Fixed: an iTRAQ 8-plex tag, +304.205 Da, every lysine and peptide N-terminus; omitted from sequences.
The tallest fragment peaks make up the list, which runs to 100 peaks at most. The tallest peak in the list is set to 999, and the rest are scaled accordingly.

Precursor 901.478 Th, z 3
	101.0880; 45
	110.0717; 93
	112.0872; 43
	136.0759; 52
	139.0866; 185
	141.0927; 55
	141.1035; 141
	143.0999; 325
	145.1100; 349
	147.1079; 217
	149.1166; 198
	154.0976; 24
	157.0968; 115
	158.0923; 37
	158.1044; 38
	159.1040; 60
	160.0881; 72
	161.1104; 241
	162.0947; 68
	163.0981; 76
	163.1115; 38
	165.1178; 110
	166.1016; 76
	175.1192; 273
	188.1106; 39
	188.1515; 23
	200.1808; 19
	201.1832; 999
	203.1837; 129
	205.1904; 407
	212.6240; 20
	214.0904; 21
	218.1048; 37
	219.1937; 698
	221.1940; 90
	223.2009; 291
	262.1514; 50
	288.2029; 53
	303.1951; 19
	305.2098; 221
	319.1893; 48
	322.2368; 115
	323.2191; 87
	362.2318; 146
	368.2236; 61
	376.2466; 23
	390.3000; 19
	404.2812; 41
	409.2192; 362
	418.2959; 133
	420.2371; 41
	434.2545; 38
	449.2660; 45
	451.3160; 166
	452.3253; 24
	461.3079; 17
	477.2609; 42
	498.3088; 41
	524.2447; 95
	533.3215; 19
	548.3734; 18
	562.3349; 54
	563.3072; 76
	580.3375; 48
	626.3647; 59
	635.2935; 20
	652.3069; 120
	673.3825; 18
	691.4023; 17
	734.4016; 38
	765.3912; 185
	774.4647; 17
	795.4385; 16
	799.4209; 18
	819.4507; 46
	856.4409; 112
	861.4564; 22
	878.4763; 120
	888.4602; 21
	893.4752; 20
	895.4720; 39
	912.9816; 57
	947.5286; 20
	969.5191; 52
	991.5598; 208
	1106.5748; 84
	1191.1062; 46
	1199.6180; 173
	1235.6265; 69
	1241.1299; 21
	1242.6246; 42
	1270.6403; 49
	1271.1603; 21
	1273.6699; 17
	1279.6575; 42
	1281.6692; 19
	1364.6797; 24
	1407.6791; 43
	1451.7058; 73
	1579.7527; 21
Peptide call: GSNKQQSEEDLLLQDFSR (0.99)
PTMs: only the fixed ones
Chemical formula: C101[13C]14H188N32[15N]2O40
Calculated monoisotopic mass: 2701.4132 Da
Explained intensity: 28%
Backbone bonds with an ion: 17 of 17
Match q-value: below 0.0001
Measured neutral mass: 2701.412 Da
Residues whose order the peaks leave open: none
Peak identities:
  112.0872 imm R-17
  158.0923 y1-17
  175.1192 y1
  262.1514 y2
  305.2098 whole tag
  362.2318 b1
  409.2192 y3
  449.2660 b2
  498.3088 b4^2
  524.2447 y4
  562.3349 b5^2
  563.3072 b3
  626.3647 b6^2
  652.3069 y5
  734.4016 b8^2
  765.3912 y6
  856.4409 b10^2
  861.4564 y7-17
  878.4763 y7
  895.4720 precursor-18^3
  912.9816 b11^2
  969.5191 b12^2
  991.5598 y8
  1106.5748 y9
  1235.6265 y10
  1364.6797 y11
  1451.7058 y12
  1579.7527 y13

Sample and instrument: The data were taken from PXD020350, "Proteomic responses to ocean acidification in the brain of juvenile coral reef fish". Organism(s): Acanthochromis polyacanthus. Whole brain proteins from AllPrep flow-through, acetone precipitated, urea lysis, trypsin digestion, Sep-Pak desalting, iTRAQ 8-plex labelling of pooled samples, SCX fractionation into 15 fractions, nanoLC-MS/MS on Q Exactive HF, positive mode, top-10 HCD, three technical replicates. Sample details: material: whole brain; time: juvenile, 5 weeks old; extract: protein, tryptic peptides, SCX fractionated; mixed channels: control and elevated CO2 (short-term, long-term, inter-generational) for sensitive and tolerant parental phenotypes. Proteins were digested with trypsin. Which instrument? Q Exactive HF.